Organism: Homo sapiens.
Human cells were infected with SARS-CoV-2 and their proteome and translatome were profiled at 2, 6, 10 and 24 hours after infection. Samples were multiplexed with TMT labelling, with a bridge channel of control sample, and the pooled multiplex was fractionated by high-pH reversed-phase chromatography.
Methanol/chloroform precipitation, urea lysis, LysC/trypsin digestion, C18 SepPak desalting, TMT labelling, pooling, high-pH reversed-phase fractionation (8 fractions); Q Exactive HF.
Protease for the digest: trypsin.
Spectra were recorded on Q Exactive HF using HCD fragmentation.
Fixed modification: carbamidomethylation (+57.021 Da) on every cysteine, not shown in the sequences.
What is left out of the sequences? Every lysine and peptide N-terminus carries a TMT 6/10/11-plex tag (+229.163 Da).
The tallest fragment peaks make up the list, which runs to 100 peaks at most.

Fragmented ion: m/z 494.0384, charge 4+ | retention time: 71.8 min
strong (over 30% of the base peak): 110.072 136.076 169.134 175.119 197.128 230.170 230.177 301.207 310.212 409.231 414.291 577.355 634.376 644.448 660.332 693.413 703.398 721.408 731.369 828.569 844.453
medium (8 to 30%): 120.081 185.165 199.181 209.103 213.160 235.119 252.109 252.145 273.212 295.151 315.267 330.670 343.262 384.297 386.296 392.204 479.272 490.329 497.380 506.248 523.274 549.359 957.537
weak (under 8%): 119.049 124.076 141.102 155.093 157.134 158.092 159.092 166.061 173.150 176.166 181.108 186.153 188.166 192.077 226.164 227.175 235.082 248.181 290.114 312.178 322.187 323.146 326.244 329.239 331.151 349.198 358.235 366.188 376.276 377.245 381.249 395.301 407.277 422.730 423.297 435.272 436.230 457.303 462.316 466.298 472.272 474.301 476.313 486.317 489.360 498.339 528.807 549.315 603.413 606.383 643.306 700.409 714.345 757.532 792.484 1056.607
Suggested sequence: ALYGSVPVLLAHNPHR
Match confidence: firm, 99%
Mods: only the fixed ones
Molecular formula: C88[13C]4H146N25[15N]O22
Precursor mass error: +1.8 ppm
From protein: Neutral alpha-glucosidase AB (GANAB, Q14697)
Location: 294-309
Order not shown by the fragments: V6-P7
Interpreted peaks: 175.119 (y1); 312.178 (y2); 409.231 (y3); 523.274 (y4); 660.332 (y5); 330.670 (y5++); 731.369 (y6); 366.188 (y6++); 844.453 (y7); 422.730 (y7++); 957.537 (y8); 479.272 (y8++); 1056.607 (y9); 528.807 (y9++); 301.207 (b1); 414.291 (b2); 577.355 (b3); 634.376 (b4); 721.408 (b5); 158.092 (y1-NH3); 295.151 (y2-NH3); 392.204 (y3-NH3); 506.248 (y4-NH3); 643.306 (y5-NH3); 714.345 (y6-NH3); 703.398 (b5-H2O); 273.212 (a1); 386.296 (a2); 549.359 (a3); 606.383 (a4); 693.413 (a5); 169.134 (internal VP-CO); 181.108 (internal AH-CO); 185.165 (internal VL-CO); 197.128 (internal VP); 199.181 (internal LL-CO); 209.103 (internal AH); 213.160 (internal VL); 227.175 (internal LL); 235.119 (internal PH); 252.109 (internal HN); 310.212 (internal PVL); 322.187 (internal LAH); 323.146 (internal AHN); 326.244 (internal VLL); 423.297 (internal PVLL); 435.272 (internal LLAH); 436.230 (internal LAHN); 110.072 (H immonium); 136.076 (Y immonium); 230.170 (tag ion)